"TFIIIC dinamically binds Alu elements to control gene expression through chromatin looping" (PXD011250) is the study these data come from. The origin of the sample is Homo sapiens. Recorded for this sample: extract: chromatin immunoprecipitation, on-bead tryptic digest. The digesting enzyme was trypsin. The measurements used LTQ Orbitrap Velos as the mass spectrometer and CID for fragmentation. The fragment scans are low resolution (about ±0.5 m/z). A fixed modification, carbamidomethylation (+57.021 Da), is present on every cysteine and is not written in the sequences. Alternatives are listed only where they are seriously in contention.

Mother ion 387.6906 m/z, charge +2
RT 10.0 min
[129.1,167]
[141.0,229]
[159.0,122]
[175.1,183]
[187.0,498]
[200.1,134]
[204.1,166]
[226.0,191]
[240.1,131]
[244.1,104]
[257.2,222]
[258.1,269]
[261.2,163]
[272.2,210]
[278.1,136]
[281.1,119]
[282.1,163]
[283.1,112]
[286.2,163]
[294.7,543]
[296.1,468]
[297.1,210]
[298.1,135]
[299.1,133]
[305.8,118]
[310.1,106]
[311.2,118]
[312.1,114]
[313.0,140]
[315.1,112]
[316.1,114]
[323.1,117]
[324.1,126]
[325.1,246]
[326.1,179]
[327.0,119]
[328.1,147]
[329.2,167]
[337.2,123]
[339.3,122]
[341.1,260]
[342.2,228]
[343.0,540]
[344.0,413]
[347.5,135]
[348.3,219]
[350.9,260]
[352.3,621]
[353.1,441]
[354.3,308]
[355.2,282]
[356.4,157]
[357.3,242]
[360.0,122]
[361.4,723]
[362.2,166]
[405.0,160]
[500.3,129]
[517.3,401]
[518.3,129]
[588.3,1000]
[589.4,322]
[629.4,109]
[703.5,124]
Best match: ADAQQNK
Assignment confidence: moderate, 80%
Competing matches: n/a
Fragment annotation: 129.1 y1-H2O, 159.0 a2, 187.0 b2, 240.1 b3-H2O, 258.1 b3, 261.2 y2, 294.7 y5^2, 352.3 y6^2, 517.3 y4, 518.3 y4+i, 588.3 y5, 589.4 y5+i, 703.5 y6